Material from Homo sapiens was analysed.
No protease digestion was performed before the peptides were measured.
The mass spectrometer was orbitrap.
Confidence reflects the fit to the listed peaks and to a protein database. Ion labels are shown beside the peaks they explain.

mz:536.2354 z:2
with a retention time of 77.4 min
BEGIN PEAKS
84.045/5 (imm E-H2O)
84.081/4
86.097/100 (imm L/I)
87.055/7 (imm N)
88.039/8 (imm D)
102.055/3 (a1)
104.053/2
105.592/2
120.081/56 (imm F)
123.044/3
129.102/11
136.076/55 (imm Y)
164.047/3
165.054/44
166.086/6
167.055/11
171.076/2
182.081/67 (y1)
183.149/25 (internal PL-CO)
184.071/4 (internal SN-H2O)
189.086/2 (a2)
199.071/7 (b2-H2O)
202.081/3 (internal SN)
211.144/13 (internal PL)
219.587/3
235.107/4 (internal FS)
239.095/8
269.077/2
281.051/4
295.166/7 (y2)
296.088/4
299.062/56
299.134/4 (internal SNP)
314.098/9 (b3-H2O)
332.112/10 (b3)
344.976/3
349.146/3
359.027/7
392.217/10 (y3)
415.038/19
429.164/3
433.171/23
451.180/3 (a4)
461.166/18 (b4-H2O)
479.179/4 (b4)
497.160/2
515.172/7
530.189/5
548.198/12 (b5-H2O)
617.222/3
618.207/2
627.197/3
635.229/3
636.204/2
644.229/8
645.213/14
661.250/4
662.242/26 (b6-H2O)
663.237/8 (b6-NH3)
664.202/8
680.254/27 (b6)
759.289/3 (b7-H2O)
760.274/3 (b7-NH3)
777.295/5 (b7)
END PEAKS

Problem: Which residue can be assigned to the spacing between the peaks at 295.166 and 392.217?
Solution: It works out to 97.051, which fits proline (P) (residue mass 97.053).

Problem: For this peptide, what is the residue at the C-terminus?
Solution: Y (tyrosine).

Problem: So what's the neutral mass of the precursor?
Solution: The value is 1070.456 Da, the product of (m/z − 1.00728) and 2.

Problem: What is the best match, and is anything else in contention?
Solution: ESDFSNPLY
Assignment confidence: very high, 99%

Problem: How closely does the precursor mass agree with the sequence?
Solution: Compared with the calculated m/z (536.2351), the error amounts to +0.6 ppm.

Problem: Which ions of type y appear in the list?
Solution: y1, y2 and y3.

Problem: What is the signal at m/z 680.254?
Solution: m/z 680.254 is identified as b6, representing the first 6 residues (ESDFSN), charge 1+.